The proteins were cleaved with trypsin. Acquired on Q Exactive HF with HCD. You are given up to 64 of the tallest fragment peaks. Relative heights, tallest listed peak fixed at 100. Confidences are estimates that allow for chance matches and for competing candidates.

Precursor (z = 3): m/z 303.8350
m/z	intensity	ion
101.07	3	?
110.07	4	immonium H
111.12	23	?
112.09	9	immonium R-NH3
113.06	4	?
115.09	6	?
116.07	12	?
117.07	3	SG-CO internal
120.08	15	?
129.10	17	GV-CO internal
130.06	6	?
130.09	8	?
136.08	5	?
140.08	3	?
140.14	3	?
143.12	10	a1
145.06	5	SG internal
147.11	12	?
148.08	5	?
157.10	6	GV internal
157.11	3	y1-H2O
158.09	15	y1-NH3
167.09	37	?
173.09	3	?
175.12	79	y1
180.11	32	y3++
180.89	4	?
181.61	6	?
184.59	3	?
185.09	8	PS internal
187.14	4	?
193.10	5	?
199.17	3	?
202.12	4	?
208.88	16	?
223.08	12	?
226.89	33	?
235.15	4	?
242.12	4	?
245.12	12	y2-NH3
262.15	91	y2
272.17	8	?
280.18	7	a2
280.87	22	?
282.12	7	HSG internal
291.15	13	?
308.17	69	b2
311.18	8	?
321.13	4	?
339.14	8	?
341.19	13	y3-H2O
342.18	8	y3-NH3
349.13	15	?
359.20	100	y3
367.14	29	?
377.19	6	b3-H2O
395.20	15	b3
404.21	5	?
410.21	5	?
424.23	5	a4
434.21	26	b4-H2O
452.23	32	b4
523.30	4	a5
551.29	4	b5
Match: (cam)-LHSGVPSR
Posterior probability: 50%
Other possibilities: LH(cam)SGVPSR (prob. 20%)
The site of the modification is ambiguous.
Precursor neutral mass: 908.483 Da